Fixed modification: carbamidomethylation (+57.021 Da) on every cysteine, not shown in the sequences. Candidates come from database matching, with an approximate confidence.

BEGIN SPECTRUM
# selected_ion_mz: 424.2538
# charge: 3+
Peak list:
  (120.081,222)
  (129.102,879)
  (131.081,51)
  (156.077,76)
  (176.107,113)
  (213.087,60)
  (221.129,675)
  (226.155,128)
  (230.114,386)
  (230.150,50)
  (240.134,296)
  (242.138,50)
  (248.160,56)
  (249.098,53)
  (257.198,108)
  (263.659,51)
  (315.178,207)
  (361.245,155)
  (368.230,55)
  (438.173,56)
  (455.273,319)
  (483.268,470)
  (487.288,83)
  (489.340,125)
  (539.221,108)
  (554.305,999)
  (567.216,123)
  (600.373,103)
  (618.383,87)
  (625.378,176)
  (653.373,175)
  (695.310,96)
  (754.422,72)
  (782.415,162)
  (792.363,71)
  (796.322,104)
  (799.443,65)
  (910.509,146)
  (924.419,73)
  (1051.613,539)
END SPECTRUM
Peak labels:
m/z 361.245: y3 +KTL
m/z 489.340: y4 +K
m/z 618.383: y5 +E
m/z 315.178: b3 +SAR
m/z 483.268: b5 +PA
m/z 242.138: b5 2+
m/z 554.305: b6 +A
m/z 653.373: b7 +V
m/z 782.415: b8 +E
m/z 910.509: b9 +K
m/z 600.373: y5-H2O
m/z 131.081: a2
m/z 455.273: a5
m/z 625.378: a7
m/z 754.422: a8
m/z 240.134: internal PAA
m/z 487.288: internal EKKT
Sequences that fit:
#1 SARPAAVEKKTL	0.99
PTMs: none; Mass error: -0.7 ppm; Backbone bonds with an ion: 6 of 11; From protein: RRM domain-containing protein (nifk-1, Q22135); Location: 287-298; Precursor neutral mass: 1269.740 Da; Termini: one end was not made by the enzyme

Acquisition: The sample was obtained from Caenorhabditis elegans. Sample details: strain: syp-4::ha(ie29); gfp::cosa-1(meIs8); genotype: HA-tagged SYP-4, GFP-tagged COSA-1; material: meiotic nuclei from germline; time: young adult (48 hours after L1); medium: peptone-enriched nematode growth medium with E. coli OP50; treatment: bait: anti-HA antibody (SYP-4::HA); extract: anti-HA immunoprecipitation, in-gel digestion. Digested with chymotrypsin.